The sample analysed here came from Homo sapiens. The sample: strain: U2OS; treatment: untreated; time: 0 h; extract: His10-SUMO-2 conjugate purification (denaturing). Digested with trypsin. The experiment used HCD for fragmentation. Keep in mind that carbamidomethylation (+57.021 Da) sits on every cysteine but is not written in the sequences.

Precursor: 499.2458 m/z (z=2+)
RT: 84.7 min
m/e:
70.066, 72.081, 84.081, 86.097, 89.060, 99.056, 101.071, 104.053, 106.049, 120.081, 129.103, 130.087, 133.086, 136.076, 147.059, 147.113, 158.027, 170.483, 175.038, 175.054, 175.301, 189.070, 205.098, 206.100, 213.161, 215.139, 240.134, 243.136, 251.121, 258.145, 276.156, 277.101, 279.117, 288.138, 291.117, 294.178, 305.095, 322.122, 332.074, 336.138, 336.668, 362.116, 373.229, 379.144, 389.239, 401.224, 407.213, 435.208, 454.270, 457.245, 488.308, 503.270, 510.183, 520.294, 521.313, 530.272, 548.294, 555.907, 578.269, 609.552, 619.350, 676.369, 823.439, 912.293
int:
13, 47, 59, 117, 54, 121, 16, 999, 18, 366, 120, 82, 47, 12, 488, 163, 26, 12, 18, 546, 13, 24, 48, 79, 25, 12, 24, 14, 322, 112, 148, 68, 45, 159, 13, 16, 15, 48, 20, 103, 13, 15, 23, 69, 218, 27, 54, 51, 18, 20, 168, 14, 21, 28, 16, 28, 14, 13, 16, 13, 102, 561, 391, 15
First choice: (+43.01)-MFGMVLEK
P(correct): 99%
Other possibilities: none
Calculated mass: 996.4773 Da
Error: -0.2 ppm
Protein match: Exportin-2 (CSE1L, P55060)
Protein positions: 817-824
Precursor neutral mass: 996.477 Da
Peak labels:
104.05,imm(M)
676.37,y6
175.05,b1
147.06,a1
823.44,y7
120.08,imm(F)
389.24,y3
488.31,y4
147.11,y1
288.14,GMV internal
276.16,y2
129.10,y1-H2O
86.10,imm(L/I)
258.15,y2-H2O
336.14,FGM internal
619.35,y5
130.09,y1-NH3
379.14,b3
84.08,imm(K-NH3)
435.21,FGMV internal
322.12,b2
205.10,FG internal
72.08,imm(V)
401.22,GMVL internal
213.16,VL internal
189.07,GM internal
510.18,b4
243.14,LE internal
215.14,LE-CO internal